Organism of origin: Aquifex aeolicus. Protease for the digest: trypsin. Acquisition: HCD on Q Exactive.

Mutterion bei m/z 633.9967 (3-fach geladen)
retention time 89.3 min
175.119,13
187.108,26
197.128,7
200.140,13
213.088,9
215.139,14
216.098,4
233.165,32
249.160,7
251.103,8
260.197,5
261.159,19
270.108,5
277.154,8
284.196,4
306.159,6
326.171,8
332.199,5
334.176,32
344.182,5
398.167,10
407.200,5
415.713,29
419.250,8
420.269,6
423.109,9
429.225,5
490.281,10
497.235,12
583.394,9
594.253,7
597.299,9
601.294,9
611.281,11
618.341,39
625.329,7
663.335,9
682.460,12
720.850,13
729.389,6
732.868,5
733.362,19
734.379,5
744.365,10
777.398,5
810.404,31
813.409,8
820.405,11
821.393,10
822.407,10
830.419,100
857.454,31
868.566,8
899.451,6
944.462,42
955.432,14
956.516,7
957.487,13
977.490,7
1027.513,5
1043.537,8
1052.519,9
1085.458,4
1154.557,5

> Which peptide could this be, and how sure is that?
IFAKPGDQVNPDQAIMR (secure)

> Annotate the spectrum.
175.119 (y1); 200.140 (internal AK); 213.088 (internal PD); 233.165 (a2); 261.159 (b2); 270.108 (internal PGD); 306.159 (y2); 332.199 (b3); 398.167 (internal PGDQ); 407.200 (y7-NH3^2); 415.713 (y7^2); 419.250 (y3); 429.225 (b8^2); 490.281 (y4); 497.235 (internal PGDQV); 611.281 (internal PGDQVN); 618.341 (y5); 720.850 (y13^2); 729.389 (b7); 732.868 (b14-NH3^2); 733.362 (y6); 820.405 (y15^2); 830.419 (y7); 857.454 (b8); 944.462 (y8); 956.516 (b9); 1043.537 (y9); 1154.557 (y10-NH3)

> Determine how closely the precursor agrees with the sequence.
The calculated m/z comes out at 633.9964, for an error of +0.5 ppm.